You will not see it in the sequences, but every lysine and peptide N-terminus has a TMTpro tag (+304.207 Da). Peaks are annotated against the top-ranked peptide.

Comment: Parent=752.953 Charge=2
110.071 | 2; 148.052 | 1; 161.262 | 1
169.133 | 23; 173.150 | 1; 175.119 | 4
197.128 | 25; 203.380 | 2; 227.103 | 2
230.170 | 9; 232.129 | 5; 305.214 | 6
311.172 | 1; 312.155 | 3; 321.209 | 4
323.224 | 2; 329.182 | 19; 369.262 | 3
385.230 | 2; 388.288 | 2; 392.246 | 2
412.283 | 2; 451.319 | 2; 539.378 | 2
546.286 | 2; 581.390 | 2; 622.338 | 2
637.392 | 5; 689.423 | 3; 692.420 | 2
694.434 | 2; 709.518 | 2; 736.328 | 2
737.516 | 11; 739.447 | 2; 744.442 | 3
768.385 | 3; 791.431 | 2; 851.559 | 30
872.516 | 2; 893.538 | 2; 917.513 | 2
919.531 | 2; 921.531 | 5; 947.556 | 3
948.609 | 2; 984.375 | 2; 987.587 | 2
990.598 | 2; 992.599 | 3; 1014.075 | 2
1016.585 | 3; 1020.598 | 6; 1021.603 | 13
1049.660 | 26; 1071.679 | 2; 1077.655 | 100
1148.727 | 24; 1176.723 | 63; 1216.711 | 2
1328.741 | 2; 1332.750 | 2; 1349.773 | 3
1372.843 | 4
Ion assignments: 232.129 y2+, 329.182 y3+, 768.385 y7+, 737.516 b1+, 851.559 b2+, 948.609 b3+, 1077.655 b4+, 1176.723 b5+, 637.392 b6++, 1372.843 b7+, 311.172 y3-H2O+, 312.155 y3-NH3+, 709.518 a1+, 1049.660 a4+, 1148.727 a5+, 744.442 parent-NH3++, 169.133 internal-VP-CO, 197.128 internal-VP, 227.103 internal-PE, 305.214 intact tag
Candidate peptides:
1. KNPEVPVN [99%]
Theoretical neutral mass: 1503.8906 Da
Share of listed intensity explained: 75%
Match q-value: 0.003
Protein match: High mobility group protein B3 (Hmgb3, O54879)
Location: 30-37
Protein's organism: Mus musculus
Observed mass: 1503.891 Da

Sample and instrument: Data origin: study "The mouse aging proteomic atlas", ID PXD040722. Taxonomy: Mus musculus. Sample details: strain: C57BL/6J; genotype: wild type; mixed in run: ages 6, 15, 24 and 30 months. The proteins had been digested by trypsin. Measured on Orbitrap Fusion Lumos.